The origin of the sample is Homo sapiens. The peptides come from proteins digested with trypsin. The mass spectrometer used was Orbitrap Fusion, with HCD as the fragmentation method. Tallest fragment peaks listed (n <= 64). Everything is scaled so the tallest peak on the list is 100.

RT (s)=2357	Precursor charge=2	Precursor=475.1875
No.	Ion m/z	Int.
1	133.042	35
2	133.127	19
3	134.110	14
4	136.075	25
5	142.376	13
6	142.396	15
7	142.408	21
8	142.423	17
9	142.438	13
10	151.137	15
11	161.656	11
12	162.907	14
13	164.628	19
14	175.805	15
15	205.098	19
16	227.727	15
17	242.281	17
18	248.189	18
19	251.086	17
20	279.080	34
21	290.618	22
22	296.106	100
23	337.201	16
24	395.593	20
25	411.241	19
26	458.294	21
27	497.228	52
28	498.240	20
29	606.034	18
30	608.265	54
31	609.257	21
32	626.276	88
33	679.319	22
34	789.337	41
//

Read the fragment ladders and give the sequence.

At charge 2+, a precursor m/z of 475.1875 gives a neutral mass of 948.360 Da.

y ladder (C-terminus first), start = water + proton (19.018):
y1 151.137: +132.119 = K(+4.03)
y(n) 337.201: +186.064 = perhaps W, or A + D, or E + G (order unknown)
y(n) 497.228: +160.027 = C(+57.02)
y(n) 626.276: +129.048 = E
y(n) 789.337: +163.061 = Y
Subtracting the last y ion from MH+: 160.03 = C(+57.02)

Result: C(+57.02)YEC(+57.02){186.064}K(+4.03), incomplete where a mass is shown.

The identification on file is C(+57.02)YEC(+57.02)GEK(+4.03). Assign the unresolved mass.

186.064 = GE (calculated 186.064)
Peptide mass: 948.362 Da (calculated).

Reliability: 99%
Annotated peaks: a1 (133.042) | y1-H2O (133.127) | y1-NH3 (134.110) | Imm-Y (136.075) | y1 (151.137) | a2 (296.106) | y3 (337.201) | y4 (497.228) | y5-H2O (608.265) | y5-NH3 (609.257) | y5 (626.276) | y6 (789.337)